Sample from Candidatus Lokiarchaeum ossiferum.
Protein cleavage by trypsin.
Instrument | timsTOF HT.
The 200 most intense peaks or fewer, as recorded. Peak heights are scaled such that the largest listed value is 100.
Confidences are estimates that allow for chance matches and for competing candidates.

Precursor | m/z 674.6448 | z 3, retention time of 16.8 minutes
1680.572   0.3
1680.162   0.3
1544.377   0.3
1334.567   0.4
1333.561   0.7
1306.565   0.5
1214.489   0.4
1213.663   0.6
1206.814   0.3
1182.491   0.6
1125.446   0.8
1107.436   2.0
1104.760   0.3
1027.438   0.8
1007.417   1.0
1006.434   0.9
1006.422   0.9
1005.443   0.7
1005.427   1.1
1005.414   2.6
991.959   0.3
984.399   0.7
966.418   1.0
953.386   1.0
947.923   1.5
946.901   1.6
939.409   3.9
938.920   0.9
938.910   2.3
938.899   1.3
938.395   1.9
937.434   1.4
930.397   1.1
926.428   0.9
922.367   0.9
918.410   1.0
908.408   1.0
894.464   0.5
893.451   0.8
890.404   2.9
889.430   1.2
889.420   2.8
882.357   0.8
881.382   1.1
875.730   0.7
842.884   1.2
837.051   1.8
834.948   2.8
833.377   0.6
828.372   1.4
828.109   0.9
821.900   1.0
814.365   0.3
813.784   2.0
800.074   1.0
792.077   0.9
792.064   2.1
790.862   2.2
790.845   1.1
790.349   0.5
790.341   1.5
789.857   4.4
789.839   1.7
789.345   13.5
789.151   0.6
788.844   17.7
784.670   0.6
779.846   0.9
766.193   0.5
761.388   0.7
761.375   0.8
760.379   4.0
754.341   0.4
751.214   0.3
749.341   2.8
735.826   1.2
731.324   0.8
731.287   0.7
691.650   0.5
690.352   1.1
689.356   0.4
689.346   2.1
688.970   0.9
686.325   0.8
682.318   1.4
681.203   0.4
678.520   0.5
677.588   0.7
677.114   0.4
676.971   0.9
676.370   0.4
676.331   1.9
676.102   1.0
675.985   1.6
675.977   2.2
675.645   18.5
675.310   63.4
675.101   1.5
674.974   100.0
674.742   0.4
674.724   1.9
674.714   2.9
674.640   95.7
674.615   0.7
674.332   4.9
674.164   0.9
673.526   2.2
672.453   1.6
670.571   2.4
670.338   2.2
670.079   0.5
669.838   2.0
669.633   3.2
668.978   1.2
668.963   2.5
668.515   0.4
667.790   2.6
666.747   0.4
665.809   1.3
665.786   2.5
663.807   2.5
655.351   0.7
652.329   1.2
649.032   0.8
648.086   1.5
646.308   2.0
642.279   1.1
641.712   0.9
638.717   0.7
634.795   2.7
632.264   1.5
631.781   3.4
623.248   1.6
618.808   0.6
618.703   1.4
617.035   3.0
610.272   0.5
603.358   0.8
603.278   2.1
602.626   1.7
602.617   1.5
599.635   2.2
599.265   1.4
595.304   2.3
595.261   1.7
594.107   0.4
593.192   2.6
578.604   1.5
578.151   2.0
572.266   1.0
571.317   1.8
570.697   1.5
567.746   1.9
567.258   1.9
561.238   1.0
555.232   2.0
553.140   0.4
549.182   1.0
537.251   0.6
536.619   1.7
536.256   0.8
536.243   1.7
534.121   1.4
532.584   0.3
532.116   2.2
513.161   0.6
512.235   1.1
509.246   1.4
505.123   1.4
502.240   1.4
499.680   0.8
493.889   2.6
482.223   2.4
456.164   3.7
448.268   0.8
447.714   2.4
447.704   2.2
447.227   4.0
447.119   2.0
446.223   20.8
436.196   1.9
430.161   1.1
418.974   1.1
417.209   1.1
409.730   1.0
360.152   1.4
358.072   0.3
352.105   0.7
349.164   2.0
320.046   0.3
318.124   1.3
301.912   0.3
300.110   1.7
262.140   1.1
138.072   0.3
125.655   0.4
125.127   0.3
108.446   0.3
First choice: SEYRPAEGDQEAKDPSDK 99%
Molecular formula: C83H128N24O35 | Calculated monoisotopic mass: 2020.8974 Da | Error: +7.5 ppm | Cleavages seen: 13 of 17 | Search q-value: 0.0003 | Source protein: Ig-like domain-containing protein (NEF87_000686, A0ABY6HPE0) | Protein's organism: Candidatus Lokiarchaeum | Observed mass: 2020.913 Da | Residues the ladder does not order: S1-E2, P5-E7, P15-S16
Ions assigned:
- y2, 262.140
- y4, 446.223
- y6, 689.346
- y7, 760.379
- y8, 889.430
- y9(2+), 509.246
- y11(2+), 595.261
- y15(2+), 821.900
- y16(3+), 602.617
- b4, 536.243
- b7, 833.377
- b8, 890.404
- b9, 1005.427
- b12, 1333.561
- b13(2+), 731.324
- b14(2+), 788.844
- b17(2+), 938.395
- b6-H2O, 686.325
- b11-NH3(2+), 623.248
- b14-H2O(2+), 779.846
- b15-H2O(2+), 828.372
- precursor-NH3(3+), 668.963
- precursor(3+), 674.640
- y4 13C, 447.227
- b4 13C, 537.251
- y6 13C, 690.352
- y7 13C, 761.388
- b14(2+) 13C, 789.345
- b17(2+) 13C, 938.899
- b9 13C, 1006.422
- b9 13C, 1006.434
- b9 13C2, 1007.417
- b12 13C, 1334.567